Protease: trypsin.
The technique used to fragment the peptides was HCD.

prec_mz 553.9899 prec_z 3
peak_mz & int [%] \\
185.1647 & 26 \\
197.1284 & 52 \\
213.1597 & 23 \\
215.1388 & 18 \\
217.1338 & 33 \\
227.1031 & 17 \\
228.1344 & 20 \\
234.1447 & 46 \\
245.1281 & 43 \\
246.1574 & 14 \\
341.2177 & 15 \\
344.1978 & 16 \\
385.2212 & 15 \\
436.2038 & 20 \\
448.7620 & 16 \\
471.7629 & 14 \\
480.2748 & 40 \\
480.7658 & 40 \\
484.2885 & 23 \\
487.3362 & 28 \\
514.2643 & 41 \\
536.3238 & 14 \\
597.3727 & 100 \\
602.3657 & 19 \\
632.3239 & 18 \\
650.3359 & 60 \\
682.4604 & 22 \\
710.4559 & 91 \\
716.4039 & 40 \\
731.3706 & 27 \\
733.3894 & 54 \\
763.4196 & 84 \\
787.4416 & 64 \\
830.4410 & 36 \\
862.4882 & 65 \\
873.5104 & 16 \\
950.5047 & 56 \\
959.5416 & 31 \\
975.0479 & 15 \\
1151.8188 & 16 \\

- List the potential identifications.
  RVEVLIYANDALKR
Certainty: 0.99

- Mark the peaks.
  385.2212 (b3), 484.2885 (b4), 487.3362 (y4), 597.3727 (b5), 602.3657 (y5), 682.4604 (a6), 710.4559 (b6), 716.4039 (y6), 787.4416 (y7), 950.5047 (y8)